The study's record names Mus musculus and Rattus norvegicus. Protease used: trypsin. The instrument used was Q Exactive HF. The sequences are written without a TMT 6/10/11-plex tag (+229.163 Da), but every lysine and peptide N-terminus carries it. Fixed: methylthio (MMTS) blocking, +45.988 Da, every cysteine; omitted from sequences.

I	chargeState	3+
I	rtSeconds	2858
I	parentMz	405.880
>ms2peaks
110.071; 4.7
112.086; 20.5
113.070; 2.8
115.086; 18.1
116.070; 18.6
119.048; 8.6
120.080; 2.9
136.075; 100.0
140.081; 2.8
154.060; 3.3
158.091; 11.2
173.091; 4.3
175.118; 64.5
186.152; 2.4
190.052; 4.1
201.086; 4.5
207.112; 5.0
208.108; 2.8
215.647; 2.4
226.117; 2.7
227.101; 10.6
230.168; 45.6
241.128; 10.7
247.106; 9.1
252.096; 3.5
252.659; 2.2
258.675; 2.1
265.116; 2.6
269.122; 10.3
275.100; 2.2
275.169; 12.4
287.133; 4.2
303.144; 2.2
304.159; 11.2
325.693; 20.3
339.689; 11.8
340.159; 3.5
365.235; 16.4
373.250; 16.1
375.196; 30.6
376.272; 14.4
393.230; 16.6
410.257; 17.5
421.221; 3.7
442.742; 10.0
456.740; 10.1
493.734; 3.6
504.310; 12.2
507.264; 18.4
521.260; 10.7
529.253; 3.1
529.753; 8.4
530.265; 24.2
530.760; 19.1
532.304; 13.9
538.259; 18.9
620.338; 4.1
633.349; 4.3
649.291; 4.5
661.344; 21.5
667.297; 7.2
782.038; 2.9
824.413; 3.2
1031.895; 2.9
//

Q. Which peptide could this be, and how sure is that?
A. YREYAER
P(correct): 0.99

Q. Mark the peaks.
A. 175.118 (y1), 304.159 (y2), 375.196 (y3), 538.259 (y4), 667.297 (y5), 393.230 (b1), 275.169 (b2 2+), 339.689 (b3 2+), 421.221 (b4 2+), 456.740 (b5 2+), 521.260 (b6 2+), 158.091 (y1-NH3), 287.133 (y2-NH3), 649.291 (y5-H2O), 532.304 (b2-NH3), 661.344 (b3-NH3), 824.413 (b4-NH3), 365.235 (a1), 173.091 (AE-CO internal), 201.086 (AE internal), 112.086 (immonium R-NH3), 136.075 (immonium Y), 230.168 (cleaved tag)

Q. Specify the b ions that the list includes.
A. b1, b2, b3, b4, b5 and b6.

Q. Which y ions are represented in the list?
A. y1, y2, y3, y4 and y5.

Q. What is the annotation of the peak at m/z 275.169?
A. That's b2 2+ at m/z 275.169, in other words the first 2 residues (YR), charge 2+.

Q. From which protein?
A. Pre-mRNA 3'-end-processing factor FIP1 (Fip1l1, Q9D824, Mus musculus), residues 494 to 500 (shared; other genes: 1).